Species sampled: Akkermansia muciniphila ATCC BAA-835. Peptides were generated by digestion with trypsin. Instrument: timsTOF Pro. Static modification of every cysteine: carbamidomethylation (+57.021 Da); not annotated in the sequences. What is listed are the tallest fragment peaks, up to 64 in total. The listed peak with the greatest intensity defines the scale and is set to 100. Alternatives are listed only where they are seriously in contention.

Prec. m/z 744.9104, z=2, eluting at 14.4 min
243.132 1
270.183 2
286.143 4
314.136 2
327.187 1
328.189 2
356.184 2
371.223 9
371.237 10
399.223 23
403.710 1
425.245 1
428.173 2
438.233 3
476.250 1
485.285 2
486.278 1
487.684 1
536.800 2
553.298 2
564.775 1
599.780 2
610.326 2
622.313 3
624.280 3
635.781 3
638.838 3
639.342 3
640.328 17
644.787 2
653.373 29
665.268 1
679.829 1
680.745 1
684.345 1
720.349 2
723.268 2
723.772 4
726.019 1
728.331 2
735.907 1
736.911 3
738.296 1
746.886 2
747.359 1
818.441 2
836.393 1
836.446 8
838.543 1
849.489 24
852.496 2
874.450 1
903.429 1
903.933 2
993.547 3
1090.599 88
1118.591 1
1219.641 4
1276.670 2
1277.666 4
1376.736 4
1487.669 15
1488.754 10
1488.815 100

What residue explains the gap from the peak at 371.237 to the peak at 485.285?
It works out to 114.048, which fits asparagine (N) (residue mass 114.043).

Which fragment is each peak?
270.18 b3
371.24 y3
399.22 b4
425.25 y8²⁺
438.23 internal PGSPV
485.29 y4
536.80 y11-H2O²⁺
553.30 b6
610.33 y12²⁺
622.31 b7-H2O
638.84 y13²⁺
639.34 y13²⁺ isotope
640.33 b7
653.37 y6
735.91 p-H2O²⁺
818.44 b9-H2O
836.45 b9
849.49 y8
993.55 y10
1090.60 y11
1118.59 b12
1219.64 y12
1276.67 y13
1488.82 p

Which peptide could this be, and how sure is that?
LVGEPGSPVPANPVR
Est. probability: 0.99

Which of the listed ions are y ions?
y3, y4, y6, y8, y10, y11, y12 and y13.

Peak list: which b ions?
b3, b4, b6, b7, b9 and b12.

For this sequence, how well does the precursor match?
m/z calculated: 744.9121. Resulting error: -2.3 ppm.